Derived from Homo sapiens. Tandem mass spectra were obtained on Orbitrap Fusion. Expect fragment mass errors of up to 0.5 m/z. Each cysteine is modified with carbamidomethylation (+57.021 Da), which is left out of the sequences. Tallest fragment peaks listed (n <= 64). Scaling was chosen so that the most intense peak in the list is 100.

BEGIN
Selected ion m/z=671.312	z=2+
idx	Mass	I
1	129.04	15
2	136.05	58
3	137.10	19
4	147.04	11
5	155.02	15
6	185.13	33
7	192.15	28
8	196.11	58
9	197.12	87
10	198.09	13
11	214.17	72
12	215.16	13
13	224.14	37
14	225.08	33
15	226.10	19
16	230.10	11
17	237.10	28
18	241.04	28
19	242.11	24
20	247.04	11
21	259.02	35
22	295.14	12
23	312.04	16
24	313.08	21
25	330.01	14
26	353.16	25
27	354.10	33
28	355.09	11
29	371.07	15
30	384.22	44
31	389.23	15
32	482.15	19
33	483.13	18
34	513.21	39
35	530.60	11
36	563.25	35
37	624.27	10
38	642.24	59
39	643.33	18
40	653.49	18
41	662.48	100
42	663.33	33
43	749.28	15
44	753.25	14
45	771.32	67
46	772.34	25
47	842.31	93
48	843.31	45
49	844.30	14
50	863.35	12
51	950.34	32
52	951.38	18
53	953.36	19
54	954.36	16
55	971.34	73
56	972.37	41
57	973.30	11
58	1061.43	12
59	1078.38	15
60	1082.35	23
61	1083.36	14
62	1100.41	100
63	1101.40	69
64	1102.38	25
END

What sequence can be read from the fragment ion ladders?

The precursor ion at m/z 671.312 carries charge 2+, so its neutral mass is 1340.609 Da.

Stepping through the y ions from the C-terminus, beginning from water plus a proton (19.018):
y(n) 185.13: +166.11 = a gap that this step does not resolve
y(n) 313.08: +127.95 = K/Q
y(n) 384.22: +71.14 = A
y(n) 513.21: +128.99 = E
y(n) 642.24: +129.03 = E
y(n) 771.32: +129.08 = E
y(n) 842.31: +70.99 = A
y(n) 971.34: +129.03 = E
y(n) 1100.41: +129.07 = E
Final y -> MH+: 241.21 = a gap that fits K/Q + L/I (order open)

With a proton (1.007) as the starting point, the b ladder from the N-terminus reads:
b2 242.11: +241.10 = a gap that fits K/Q + L/I (order open)
b3 371.07: +128.96 = E

Partial sequence: {241.10}EEAEEEA(K/Q){166.11}.

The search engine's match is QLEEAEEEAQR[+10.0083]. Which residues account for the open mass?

- QL: calculated 241.143, observed 241.10
- R[+10.0083]: calculated 166.109, observed 166.11
Total: 1340.608 Da calculated, 1340.609 Da from the precursor.

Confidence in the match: 0.99
Peak assignments:
* 185.13 = y1
* 214.17 = a2
* 224.14 = b2-18
* 242.11 = b2
* 295.14 = y2-18
* 313.08 = y2
* 353.16 = b3-18
* 354.10 = b3-17
* 355.09 = b3-17+i
* 371.07 = b3
* 384.22 = y3
* 482.15 = b4-18
* 513.21 = y4
* 624.27 = y5-18
* 642.24 = y5
* 643.33 = y5+i
* 662.48 = p-18^2
* 753.25 = y6-18
* 771.32 = y6
* 772.34 = y6+i
* 842.31 = y7
* 843.31 = y7+i
* 953.36 = y8-18
* 971.34 = y8
* 972.37 = y8+i
* 1100.41 = y9
* 1101.40 = y9+i